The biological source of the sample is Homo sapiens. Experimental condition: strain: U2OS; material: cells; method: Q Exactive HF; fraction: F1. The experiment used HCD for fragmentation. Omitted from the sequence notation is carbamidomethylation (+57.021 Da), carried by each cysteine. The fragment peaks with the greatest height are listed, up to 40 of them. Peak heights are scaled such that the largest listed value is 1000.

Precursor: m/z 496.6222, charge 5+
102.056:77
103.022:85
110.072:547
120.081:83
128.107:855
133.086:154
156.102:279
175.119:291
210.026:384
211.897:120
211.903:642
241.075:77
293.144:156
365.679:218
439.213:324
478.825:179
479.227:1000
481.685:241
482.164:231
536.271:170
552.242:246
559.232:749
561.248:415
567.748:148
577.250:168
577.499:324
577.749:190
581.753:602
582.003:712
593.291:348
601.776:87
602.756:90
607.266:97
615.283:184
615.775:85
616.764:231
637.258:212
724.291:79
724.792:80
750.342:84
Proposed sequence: [+42.0106]-LGGHDDLHDDLQEDFHGHSHR [0.99]
PTMs: acetylation on the N-terminus | Formula: C104H147N35O37 | Calculated mass: 2478.0697 Da | Precursor mass error: +2.0 ppm | Intensity explained: 49% | Bonds covered: 11 of 20 | Protein's organism: Homo sapiens | Observed mass: 2478.075 Da
Fragment ions:
- 175.12: y1
- 536.27: y4
- 593.29: y5
- 365.68: y6^2
- 439.21: y7^2
- 293.14: y7^3
- 561.25: y9^2
- 577.25: y14^3
- 156.10: b1
- 637.26: b6
- 750.34: b7
- 559.23: b10^2
- 615.78: b11^2
- 552.24: y9-18^2
- 616.76: y10-17^2
- 128.11: a1
- 102.06: imm. E
- 110.07: imm. H
- 120.08: imm. F